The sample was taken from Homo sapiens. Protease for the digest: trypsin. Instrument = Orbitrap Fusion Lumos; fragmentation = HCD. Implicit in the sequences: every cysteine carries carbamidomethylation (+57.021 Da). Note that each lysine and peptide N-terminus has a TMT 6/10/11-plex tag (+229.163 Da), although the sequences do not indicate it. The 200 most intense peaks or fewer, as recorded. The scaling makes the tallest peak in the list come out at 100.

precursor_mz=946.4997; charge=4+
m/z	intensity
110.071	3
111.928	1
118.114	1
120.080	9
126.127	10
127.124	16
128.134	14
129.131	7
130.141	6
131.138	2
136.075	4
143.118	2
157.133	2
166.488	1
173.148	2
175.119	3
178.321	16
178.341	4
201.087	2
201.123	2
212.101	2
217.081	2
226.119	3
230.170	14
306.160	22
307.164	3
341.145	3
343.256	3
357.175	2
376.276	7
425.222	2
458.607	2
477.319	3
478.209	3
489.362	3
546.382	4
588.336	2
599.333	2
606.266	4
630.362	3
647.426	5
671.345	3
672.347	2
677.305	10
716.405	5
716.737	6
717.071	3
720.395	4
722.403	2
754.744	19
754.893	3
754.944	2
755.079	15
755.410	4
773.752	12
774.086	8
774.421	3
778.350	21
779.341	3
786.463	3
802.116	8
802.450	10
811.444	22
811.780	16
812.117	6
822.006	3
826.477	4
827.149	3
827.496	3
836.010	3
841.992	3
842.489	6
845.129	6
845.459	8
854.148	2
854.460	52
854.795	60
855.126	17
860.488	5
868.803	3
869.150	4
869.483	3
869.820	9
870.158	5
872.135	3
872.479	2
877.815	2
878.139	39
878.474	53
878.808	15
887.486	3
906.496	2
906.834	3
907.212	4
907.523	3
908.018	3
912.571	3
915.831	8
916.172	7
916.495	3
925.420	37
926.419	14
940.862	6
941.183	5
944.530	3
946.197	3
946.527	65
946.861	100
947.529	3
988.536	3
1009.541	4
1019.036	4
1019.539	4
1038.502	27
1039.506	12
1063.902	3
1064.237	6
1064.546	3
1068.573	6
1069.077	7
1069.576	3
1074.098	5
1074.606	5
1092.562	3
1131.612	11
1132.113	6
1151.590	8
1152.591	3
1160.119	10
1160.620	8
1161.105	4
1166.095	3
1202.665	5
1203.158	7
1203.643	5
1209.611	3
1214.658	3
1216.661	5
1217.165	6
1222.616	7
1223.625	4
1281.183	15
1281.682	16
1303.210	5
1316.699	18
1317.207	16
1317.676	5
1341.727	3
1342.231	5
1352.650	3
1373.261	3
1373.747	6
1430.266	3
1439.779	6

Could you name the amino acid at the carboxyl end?
Arginine, written R.

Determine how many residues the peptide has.
Residues: 29.

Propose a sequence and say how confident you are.
LMNVIEKERVPYTDDGLEAIIFTAQGDMR (0.99)

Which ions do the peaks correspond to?
Imm-F at 120.080; tag reporter at 126.127; tag reporter at 127.124; tag reporter at 128.134; tag reporter at 129.131; tag reporter at 130.141; tag reporter at 131.138; Imm-Y at 136.075; y1 at 175.119; internal EA at 201.087; internal TD at 217.081; intact tag at 230.170; y2 at 306.160; y2 13C at 307.164; b1 at 343.256; y4 at 478.209; b3 at 588.336; y5 at 606.266; y6 at 677.305; b14³⁺ at 716.405; b14³⁺ 13C at 716.737; b14³⁺ 13C2 at 717.071; b15³⁺ at 754.744; b15³⁺ 13C at 755.079; b15³⁺ 13C2 at 755.410; b16³⁺ at 773.752; b16³⁺ 13C at 774.086; b16³⁺ 13C2 at 774.421; y7 at 778.350; b9²⁺ at 786.463; b17³⁺ at 811.444; b17³⁺ 13C at 811.780; b17³⁺ 13C2 at 812.117; b10-NH3²⁺ at 827.496; b10²⁺ at 836.010; b18³⁺ at 854.460; b18³⁺ 13C at 854.795; b18³⁺ 13C2 at 855.126; b19³⁺ at 878.139; b19³⁺ 13C at 878.474; b19³⁺ 13C2 at 878.808; b20³⁺ at 915.831; b20³⁺ 13C at 916.172; y8 at 925.420; y8 13C at 926.419; y9 at 1038.502; y9 13C at 1039.506; b14²⁺ at 1074.098; b14²⁺ 13C at 1074.606; b15²⁺ at 1131.612; b15²⁺ 13C at 1132.113; y10 at 1151.590; y10 13C at 1152.591; b16²⁺ at 1160.119; b16²⁺ 13C at 1160.620; b28³⁺ at 1203.643; b17²⁺ at 1216.661; b17²⁺ 13C at 1217.165; y11 at 1222.616; y11 13C at 1223.625; b18²⁺ at 1281.183; b18²⁺ 13C at 1281.682; b19²⁺ at 1316.699; b19²⁺ 13C at 1317.207; b20²⁺ at 1373.261

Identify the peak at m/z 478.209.
It is y4 at m/z 478.209: the last 4 residues (GDMR), charge 1+.

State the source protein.
Replication factor C subunit 2 (RFC2, P35250), residues 202 to 230.

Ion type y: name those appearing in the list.
y1, y2, y4, y5, y6, y7, y8, y9, y10 and y11.